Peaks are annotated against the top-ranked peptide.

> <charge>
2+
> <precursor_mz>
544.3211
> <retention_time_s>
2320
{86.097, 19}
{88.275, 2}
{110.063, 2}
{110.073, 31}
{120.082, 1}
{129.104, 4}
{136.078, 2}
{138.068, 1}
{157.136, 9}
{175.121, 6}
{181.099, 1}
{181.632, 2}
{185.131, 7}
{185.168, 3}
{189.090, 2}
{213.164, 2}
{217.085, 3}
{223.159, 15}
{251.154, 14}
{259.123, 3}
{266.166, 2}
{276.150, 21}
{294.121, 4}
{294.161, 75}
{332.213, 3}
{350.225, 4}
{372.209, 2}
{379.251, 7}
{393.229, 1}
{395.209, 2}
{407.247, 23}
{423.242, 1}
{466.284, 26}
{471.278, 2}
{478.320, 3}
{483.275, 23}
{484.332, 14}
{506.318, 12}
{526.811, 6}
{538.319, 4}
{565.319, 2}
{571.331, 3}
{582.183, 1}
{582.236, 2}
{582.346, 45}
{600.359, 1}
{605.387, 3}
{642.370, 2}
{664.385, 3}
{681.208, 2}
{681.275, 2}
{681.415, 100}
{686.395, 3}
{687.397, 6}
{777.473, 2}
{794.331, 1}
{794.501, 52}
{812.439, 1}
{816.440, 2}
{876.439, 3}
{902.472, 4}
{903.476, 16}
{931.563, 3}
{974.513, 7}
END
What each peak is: imm. L/I at 86.097, imm. H at 110.073, a2 at 129.104, y1 at 175.121, int T(-h2o)P at 181.099, int IV-CO at 185.168, int IV at 213.164, int HI-CO at 223.159, int HI at 251.154, a3 at 266.166, b3-H2O at 276.150, b3 at 294.161, int VHI at 350.225, a4 at 379.251, y4-NH3 at 395.209, b4 at 407.247, y9 2+ at 466.284, a5 at 478.320, y5 at 483.275, b5 at 506.318, y6-NH3 at 565.319, y6 at 582.346, b6 at 605.387, y7-NH3 at 664.385, y7 at 681.415, y8-NH3 at 777.473, y8 at 794.501, y9 at 931.563
Peptide matches:
- GVHIVVAT(-h2o)PGR (0.80)

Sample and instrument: Origin (species): Arabidopsis thaliana. Sample conditions: genotype: DCS2 overexpression (YFP tag); treatment: immunoprecipitation bait DCS2 (YFP tag). The proteins had been digested by trypsin. Spectra were acquired by HCD fragmentation; the instrument was Orbitrap Fusion.